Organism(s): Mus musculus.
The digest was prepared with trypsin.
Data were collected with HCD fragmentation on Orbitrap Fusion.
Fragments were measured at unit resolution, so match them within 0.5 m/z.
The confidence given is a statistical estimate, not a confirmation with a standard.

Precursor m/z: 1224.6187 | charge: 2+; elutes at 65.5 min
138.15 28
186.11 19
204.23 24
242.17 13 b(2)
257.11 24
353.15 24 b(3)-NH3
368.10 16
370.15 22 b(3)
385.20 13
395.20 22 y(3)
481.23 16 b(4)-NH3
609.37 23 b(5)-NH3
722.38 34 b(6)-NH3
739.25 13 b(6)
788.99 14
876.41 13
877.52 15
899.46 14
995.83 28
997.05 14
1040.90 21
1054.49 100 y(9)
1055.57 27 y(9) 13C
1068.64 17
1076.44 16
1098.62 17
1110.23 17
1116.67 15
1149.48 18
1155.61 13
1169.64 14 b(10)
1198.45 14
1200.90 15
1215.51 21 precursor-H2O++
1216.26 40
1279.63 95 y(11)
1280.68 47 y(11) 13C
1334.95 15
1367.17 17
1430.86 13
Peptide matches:
* QLQQQLSNTQPQPSTNIFGRY: 90%
Error: +1.4 ppm | Backbone bonds with an ion: 6 of 20 | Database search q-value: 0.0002 | Protein: Mediator of RNA polymerase II transcription subunit 12 (Med12, A2AGH6) | Location: 2170-2190 | Neutral mass: 2447.223 Da